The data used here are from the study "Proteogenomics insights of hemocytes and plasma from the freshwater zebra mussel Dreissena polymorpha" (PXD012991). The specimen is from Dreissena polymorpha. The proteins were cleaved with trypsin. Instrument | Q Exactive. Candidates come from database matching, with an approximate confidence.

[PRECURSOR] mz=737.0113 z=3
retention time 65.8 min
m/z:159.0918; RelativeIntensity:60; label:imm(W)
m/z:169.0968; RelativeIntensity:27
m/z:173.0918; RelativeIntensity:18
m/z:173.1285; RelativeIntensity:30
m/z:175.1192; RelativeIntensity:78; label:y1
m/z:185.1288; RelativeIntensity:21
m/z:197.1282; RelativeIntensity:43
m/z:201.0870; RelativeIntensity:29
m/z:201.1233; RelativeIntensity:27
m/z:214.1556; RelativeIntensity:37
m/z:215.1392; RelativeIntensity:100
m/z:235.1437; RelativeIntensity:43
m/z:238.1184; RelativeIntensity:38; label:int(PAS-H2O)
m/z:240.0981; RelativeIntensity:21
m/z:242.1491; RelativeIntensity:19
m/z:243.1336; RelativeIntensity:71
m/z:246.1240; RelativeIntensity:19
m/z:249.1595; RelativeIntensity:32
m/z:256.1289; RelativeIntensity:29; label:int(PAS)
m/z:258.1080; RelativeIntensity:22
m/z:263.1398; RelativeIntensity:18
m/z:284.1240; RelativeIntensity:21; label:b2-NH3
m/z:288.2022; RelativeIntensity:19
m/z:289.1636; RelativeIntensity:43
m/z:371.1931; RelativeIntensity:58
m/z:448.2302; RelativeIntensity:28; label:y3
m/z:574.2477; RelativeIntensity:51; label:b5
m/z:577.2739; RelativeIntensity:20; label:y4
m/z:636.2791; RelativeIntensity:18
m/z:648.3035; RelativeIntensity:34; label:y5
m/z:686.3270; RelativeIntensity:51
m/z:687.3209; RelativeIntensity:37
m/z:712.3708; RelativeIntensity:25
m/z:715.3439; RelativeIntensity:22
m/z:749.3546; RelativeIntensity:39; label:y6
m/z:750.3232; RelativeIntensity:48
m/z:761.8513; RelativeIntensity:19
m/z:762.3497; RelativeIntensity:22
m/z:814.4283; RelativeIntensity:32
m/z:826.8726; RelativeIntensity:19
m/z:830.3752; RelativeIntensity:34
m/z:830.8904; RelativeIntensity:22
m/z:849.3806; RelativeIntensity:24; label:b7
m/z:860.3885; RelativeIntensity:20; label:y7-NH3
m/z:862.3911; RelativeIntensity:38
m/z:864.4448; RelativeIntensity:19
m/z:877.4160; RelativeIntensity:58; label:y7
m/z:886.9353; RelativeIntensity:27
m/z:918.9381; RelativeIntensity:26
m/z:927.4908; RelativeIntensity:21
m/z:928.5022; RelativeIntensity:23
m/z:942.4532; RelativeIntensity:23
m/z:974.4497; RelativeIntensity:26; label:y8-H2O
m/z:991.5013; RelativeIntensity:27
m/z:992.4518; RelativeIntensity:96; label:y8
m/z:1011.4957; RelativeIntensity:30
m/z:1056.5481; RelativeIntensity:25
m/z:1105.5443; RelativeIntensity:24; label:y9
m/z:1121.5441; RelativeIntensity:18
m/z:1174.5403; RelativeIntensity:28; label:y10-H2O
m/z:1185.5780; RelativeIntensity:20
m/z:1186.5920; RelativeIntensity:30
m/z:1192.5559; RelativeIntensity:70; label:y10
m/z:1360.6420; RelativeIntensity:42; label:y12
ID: K(+43.01)EASDFQPASIDQTAESWR
Estimated confidence: 0.65
Not ruled out: (+43.01)-KEASDFQPASIDQTAESWR, 0.25
Precursor neutral mass: 2208.012 Da